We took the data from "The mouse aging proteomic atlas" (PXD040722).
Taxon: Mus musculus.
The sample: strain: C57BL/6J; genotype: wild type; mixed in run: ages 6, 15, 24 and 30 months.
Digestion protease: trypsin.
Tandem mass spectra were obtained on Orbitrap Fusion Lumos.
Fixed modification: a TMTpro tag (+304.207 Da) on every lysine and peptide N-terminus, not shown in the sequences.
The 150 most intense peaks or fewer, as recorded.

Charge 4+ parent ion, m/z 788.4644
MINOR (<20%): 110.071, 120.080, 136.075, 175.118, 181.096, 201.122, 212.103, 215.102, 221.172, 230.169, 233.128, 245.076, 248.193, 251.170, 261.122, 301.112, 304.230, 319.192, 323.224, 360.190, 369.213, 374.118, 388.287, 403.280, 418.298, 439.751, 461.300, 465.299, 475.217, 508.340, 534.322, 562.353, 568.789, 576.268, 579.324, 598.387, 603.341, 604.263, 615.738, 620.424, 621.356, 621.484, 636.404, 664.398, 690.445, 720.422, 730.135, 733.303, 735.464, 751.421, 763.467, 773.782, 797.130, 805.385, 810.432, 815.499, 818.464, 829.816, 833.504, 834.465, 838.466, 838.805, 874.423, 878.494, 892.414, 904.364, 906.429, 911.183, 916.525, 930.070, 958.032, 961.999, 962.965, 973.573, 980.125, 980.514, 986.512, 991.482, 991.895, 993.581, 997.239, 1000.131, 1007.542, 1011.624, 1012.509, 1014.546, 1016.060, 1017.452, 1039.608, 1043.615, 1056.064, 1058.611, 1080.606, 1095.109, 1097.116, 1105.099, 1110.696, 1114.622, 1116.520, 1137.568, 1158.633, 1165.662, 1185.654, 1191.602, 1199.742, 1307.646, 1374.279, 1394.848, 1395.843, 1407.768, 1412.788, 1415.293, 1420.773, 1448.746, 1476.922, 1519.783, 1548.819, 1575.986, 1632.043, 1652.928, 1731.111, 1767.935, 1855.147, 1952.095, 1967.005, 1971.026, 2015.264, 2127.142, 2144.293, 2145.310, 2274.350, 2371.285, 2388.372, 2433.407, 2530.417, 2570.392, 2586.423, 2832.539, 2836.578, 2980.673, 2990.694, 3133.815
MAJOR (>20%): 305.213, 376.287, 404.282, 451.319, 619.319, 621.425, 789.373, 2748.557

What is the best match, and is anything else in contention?
VPYVDEEGNLVKPLRPN[Deamidated]GIK, probability 99%

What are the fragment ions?
136.08: Y immonium, 215.10: internal VD, 233.13: internal PY-CO, 245.08: internal DE, 261.12: internal PY, 301.11: internal EGN, 305.21: cleaved tag, 360.19: internal PYV, 374.12: internal DEE, 376.29: a1, 404.28: b1, 451.32: y1, 475.22: internal PYVD, 579.32: internal PLRPN[Deamidated], 604.26: internal PYVDE, 621.43: y3, 636.40: a3, 664.40: b3, 733.30: internal PYVDEE, 763.47: b4, 829.82: y17+++, 833.50: y5, 878.49: b5, 916.53: y19+++, 1007.54: b6, 1199.74: y8, 1307.65: b9, 1374.28: y19++, 1519.78: b11, 1632.04: y9, 1731.11: y10, 1952.10: b12, 2015.26: y13, 2144.29: y14, 2145.31: y14 isotope, 2388.37: y16, 2530.42: b17, 2570.39: b18-NH3